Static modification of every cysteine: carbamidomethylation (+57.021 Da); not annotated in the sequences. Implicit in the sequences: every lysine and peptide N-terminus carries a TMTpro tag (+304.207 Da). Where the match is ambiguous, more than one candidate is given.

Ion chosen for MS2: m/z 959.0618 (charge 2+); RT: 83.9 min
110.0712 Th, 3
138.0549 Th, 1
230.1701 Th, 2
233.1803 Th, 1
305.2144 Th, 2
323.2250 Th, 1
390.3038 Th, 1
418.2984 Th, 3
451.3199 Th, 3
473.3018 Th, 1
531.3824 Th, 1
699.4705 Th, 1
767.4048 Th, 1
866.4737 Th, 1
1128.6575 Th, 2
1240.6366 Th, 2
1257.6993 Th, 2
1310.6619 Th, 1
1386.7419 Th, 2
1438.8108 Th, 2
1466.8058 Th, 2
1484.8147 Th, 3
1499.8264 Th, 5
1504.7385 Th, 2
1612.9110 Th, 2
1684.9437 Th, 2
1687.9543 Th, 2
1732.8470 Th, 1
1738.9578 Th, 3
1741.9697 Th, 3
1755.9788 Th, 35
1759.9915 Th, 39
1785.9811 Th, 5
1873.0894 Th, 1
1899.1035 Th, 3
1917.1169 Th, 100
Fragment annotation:
mz,ion
451.3199,y1 +K
1128.6575,y7
1257.6993,y8 +E
1386.7419,y9 +E
1499.8264,y10 +L
418.2984,b1 +L
531.3824,b2 +L
1240.6366,b8
1466.8058,b10 +LL
390.3038,a1
1438.8108,a10
1917.1169,p
305.2144,tag ion
Ranked matches: {"LLEETQAELLK and a sodium ion in place of a proton (+21.982 Da), position not fixed by the fragments": "40%"}
Neutral mass: 1916.109 Da

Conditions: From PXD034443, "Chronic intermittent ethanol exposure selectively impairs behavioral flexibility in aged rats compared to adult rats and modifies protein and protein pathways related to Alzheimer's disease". The sample was taken from Rattus norvegicus. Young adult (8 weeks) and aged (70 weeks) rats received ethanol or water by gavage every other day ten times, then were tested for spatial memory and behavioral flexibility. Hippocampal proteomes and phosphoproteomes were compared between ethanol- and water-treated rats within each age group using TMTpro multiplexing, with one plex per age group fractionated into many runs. Recorded for this sample: material: hippocampus; time: aged (70 weeks old at start); tmt mix: ethanol gavage and water gavage rats; fraction: 24. The proteins had been digested by trypsin. Instrument for these spectra: Q Exactive HF.